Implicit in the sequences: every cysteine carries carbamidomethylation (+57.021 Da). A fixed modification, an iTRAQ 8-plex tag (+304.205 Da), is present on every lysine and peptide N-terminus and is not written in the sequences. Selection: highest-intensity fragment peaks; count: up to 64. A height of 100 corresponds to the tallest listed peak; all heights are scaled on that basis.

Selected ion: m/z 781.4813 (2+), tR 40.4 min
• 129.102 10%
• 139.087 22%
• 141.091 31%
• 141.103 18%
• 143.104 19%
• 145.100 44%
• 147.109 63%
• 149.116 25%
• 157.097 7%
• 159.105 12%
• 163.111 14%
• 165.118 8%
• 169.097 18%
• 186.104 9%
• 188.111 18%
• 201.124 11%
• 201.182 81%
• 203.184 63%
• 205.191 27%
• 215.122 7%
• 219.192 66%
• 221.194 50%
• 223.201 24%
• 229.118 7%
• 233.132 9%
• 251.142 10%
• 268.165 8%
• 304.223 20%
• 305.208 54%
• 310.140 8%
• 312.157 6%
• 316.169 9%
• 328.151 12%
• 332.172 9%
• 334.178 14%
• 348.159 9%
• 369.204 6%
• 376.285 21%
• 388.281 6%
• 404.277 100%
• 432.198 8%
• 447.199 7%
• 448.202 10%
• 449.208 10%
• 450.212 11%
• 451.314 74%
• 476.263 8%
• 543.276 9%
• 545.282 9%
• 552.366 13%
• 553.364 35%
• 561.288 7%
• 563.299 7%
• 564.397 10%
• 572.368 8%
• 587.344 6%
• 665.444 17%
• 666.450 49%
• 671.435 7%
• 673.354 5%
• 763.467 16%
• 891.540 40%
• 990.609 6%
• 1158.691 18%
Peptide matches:
1. VPAVPETLK, probability 0.90
Theoretical neutral mass: 1560.9701 Da
Precursor error: -14.1 ppm
Matched intensity: 27%
Backbone bonds with an ion: 6 of 8
Fragment matches:
m/z 404.277: b1
m/z 451.314: y1
m/z 305.208: cleaved tag
m/z 891.540: y5
m/z 376.285: a1
m/z 1158.691: y8
m/z 665.444: y3
m/z 564.397: y2
m/z 268.165: int(PAV)
m/z 572.368: b3
m/z 671.435: b4
m/z 990.609: y6

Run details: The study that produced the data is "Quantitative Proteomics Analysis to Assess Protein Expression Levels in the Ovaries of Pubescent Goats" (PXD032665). Derived from Capra hircus. Recorded for this sample: strain: Anhui white goat; material: ovary; itraq mix: prepubertal and pubertal ovaries. Proteins were proteolysed with trypsin. Instrument used: Q Exactive HF.